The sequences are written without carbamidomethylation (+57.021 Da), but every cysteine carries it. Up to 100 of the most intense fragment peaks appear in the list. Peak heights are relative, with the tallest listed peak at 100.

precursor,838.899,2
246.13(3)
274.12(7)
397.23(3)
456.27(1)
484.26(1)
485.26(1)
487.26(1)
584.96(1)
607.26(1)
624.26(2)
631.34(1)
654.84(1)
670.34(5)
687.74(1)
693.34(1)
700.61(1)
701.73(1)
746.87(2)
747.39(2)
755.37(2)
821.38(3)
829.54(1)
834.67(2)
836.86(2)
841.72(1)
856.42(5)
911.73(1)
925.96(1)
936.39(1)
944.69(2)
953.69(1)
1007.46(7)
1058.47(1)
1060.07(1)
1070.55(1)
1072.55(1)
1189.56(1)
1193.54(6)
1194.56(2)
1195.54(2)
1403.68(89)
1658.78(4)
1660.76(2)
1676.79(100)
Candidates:
* CIPIWWK[hydroxyisobutyryl]CDGQK (40%)
Observed mass: 1675.783 Da
Peak assignments: 246.13 = a2; 274.12 = b2; 397.23 = int(PIW); 456.27 = a4; 484.26 = b4; 607.26 = y5; 670.34 = b5; 693.34 = y10-H2O²⁺; 821.38 = y6; 856.42 = b6; 1007.46 = y7; 1070.55 = b7; 1193.54 = y8; 1403.68 = y10; 1676.79 = p

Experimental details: Sample from Mus musculus. Sample details: material: kidney. Proteolysis: trypsin. Spectra from timsTOF Pro. The software merged each recognised isotope cluster into one peak at charge 1.